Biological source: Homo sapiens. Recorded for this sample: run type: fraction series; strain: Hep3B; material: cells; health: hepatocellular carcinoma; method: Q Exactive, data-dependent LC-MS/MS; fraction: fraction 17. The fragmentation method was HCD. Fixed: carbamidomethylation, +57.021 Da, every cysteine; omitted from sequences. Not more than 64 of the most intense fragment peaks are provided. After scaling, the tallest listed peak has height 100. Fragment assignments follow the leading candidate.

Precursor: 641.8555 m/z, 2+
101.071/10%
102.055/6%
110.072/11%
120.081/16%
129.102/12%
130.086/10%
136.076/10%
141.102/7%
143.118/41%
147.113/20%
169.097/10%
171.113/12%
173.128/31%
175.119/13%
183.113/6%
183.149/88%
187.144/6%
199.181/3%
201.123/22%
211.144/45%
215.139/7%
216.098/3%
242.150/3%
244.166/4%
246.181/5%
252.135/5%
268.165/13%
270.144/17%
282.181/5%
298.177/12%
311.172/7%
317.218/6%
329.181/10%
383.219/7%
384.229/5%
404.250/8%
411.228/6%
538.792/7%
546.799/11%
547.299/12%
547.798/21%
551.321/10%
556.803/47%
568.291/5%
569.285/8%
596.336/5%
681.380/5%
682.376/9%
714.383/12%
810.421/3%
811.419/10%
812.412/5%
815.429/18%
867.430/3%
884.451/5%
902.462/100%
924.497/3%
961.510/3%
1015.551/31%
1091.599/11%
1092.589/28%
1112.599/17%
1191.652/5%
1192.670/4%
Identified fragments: y8 (902.46); int(LP-CO) (183.15); y10^2 (556.80); int(LP) (211.14); a2 (143.12); int(LS-CO) (173.13); y9 (1015.55); int(LS) (201.12); y10-H2O^2 (547.80); y1 (147.11); y7 (815.43); y10 (1112.60); immonium F (120.08); b3 (268.17); int(PLS) (298.18); y6 (714.38); y1-H2O (129.10); b2 (171.11); immonium Y (136.08); y1-NH3 (130.09); y5 (551.32); y4 (404.25); int(LS-H2O) (183.11); y3 (317.22); y2 (246.18); y8-H2O (884.45)
Matches:
1. GLPLSTYFSAVK (prob. 0.99)
PTMs: none; Monoisotopic mass: 1281.6969 Da; Bonds covered: 10 of 11; Measured neutral mass: 1281.696 Da